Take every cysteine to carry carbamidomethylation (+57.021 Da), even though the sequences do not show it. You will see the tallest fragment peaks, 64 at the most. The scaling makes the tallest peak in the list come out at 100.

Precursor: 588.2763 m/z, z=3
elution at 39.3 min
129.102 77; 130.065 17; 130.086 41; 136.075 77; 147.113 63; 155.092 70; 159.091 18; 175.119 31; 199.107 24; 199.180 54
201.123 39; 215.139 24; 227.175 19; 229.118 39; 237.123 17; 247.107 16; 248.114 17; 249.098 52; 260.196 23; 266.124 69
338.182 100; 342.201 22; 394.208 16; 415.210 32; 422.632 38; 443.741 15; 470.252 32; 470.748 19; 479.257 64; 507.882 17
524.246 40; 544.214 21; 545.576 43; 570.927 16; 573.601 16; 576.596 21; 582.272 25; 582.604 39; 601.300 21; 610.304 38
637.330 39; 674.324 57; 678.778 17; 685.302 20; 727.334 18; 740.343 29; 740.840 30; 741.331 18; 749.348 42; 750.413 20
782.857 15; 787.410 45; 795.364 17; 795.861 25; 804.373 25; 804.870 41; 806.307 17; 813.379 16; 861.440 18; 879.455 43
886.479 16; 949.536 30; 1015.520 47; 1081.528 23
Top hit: unknown

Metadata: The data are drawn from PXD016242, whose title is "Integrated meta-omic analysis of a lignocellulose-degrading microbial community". The digesting enzyme was trypsin. Recorded with HCD fragmentation (instrument: Q Exactive).